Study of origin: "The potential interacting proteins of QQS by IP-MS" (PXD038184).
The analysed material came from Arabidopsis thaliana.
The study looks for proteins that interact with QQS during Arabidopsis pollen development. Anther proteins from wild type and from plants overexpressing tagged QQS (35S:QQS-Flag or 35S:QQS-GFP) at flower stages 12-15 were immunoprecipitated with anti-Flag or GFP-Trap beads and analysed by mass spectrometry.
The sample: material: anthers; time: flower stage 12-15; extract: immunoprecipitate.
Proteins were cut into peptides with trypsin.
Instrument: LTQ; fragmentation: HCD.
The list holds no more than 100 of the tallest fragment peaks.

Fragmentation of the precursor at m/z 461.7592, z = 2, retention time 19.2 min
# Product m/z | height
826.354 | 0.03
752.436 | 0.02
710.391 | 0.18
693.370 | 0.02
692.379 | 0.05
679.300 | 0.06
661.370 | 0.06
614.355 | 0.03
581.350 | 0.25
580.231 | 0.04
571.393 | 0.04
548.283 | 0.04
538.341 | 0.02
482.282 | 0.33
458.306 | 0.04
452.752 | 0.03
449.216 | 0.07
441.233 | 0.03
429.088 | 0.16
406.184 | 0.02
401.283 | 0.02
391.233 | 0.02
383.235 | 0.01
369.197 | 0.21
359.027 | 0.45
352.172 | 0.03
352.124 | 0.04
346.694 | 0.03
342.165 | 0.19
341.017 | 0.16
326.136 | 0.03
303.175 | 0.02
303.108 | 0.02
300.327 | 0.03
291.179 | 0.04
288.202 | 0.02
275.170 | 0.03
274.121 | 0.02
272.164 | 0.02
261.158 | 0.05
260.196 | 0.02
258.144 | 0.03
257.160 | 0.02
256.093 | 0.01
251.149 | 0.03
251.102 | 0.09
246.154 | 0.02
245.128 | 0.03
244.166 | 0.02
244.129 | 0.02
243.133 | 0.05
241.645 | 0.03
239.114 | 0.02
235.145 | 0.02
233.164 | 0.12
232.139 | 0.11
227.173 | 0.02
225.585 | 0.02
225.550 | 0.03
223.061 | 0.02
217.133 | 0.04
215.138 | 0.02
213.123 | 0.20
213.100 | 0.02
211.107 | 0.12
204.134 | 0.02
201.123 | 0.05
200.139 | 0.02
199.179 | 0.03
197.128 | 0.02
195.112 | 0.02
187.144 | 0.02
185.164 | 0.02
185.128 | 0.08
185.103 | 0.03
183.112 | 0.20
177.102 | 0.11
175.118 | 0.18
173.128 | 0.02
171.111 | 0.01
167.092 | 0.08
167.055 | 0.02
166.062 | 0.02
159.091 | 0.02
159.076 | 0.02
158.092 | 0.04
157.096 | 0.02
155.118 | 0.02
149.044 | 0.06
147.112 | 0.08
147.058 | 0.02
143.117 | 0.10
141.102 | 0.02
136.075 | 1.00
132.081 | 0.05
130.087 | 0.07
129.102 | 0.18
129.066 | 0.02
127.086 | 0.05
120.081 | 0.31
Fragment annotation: 175.118 y1 | 232.139 y2 | 369.197 y3 | 482.282 y4 | 241.645 y4²⁺ | 581.350 y5 | 291.179 y5²⁺ | 710.391 y6 | 213.123 b2 | 342.165 b3 | 441.233 b4 | 158.092 y1-NH3 | 352.172 y3-NH3 | 692.379 y6-H2O | 693.370 y6-NH3 | 346.694 y6-H2O²⁺ | 195.112 b2-H2O | 185.128 a2 | 452.752 prec-H2O²⁺
Candidate: [+27.9949]-ALEVIHGR [high, 85%]; anything else [very low, 15%]
Chemical formula: C40H67N13O12
Mass error: +0.7 ppm
Explained intensity: 29%
Bond coverage: 6 of 7
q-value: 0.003
Measured neutral mass: 921.504 Da